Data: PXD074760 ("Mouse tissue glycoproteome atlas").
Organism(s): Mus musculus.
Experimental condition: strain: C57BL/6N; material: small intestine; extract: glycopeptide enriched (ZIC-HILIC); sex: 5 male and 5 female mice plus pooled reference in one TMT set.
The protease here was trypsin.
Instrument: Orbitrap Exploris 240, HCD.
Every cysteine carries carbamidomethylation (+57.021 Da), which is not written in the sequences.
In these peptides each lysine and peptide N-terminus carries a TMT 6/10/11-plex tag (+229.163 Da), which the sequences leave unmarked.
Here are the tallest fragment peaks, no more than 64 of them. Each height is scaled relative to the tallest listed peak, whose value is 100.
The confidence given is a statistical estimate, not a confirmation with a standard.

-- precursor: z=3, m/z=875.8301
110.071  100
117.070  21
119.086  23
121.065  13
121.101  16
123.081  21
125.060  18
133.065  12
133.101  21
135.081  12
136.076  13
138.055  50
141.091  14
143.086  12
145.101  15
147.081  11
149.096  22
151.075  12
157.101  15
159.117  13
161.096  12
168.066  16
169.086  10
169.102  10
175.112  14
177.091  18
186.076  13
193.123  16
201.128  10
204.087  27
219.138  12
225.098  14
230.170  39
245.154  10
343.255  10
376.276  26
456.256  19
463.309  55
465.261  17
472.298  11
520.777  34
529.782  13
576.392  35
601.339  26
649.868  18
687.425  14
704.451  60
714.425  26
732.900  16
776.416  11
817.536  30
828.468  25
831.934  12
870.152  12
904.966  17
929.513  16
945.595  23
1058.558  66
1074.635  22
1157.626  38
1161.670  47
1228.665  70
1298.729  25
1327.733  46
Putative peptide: IEELNTQ(deam)VAVHSEQIQISK (confidence 99%)
PTMs: deamidation on Q7; Chemical formula: C109[13C]8H195N27[15N]2O38; Intensity explained: 61%; Backbone bonds with an ion: 18 of 18; Protein match: Keratin, type I cytoskeletal 19 (Krt19, P19001)
Fragment annotation: imm H (110.071), internal HS (225.098), tag ion (230.170), b1 (343.255), y1 (376.276), y2 (463.309), b2 (472.298), y3 (576.392), b3 (601.339), y9^2 (649.868), y4-17 (687.425), y4 (704.451), b4 (714.425), b11^2 (732.900), b12^2 (776.416), y5 (817.536), b5 (828.468), b13-18^2 (831.934), precursor-17^3 (870.152), b14^2 (904.966), b6 (929.513), y6 (945.595), b7 (1058.558), y7 (1074.635), b8 (1157.626), y8 (1161.670), b9 (1228.665), y9 (1298.729), b10 (1327.733)